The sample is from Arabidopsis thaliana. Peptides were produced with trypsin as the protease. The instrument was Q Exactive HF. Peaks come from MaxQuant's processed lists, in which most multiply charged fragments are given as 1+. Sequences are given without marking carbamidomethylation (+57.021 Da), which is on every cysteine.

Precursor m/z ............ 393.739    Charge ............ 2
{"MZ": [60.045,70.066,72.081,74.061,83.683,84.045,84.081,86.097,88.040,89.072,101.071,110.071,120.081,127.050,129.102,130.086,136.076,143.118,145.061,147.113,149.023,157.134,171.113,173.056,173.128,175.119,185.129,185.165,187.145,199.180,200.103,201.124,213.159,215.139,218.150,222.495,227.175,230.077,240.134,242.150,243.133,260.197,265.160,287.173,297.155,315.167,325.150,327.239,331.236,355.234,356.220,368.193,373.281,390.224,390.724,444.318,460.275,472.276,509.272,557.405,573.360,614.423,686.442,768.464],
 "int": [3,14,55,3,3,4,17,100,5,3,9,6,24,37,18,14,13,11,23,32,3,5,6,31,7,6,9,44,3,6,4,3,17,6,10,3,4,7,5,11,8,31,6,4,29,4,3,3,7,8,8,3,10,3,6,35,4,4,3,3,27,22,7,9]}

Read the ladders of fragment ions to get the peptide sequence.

The neutral mass is 785.463 Da for the 2+ precursor at m/z 393.739.

Reading the y ions from the C-terminus, with water plus a proton (19.018) as the start:
y1 147.113: +128.095 = K
y2 260.197: +113.084 = L/I
y3 373.281: +113.084 = L/I
y4 444.318: +71.037 = A
y5 557.405: +113.087 = L/I
y6 614.423: +57.018 = G
Taking the last y ion from MH+ leaves 172.05 = a gap that could be D + G

For the b series, read from the N-terminus and start from a proton (1.007):
b2 173.056: +172.049 = a gap that could be D + G
b3 230.077: +57.021 = G

Together the steps give (172.049 Da)GLALLK, with each open stretch written as its mass. I and L are not distinguished.

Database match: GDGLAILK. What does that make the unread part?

Gap 172.049 -> GD (172.048)
The whole peptide comes to 785.465 Da, against 785.463 measured.

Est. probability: 0.99
Peak identities: 84.08 immonium K-NH3; 86.10 immonium L/I; 88.04 immonium D; 129.10 y1-H2O; 130.09 y1-NH3; 145.06 a2; 147.11 y1; 173.06 b2; 230.08 b3; 242.15 GLA internal; 260.20 y2; 325.15 b4-H2O; 355.23 GLAI internal; 356.22 y7-H2O^2; 373.28 y3; 444.32 y4; 509.27 b6-H2O; 557.41 y5; 614.42 y6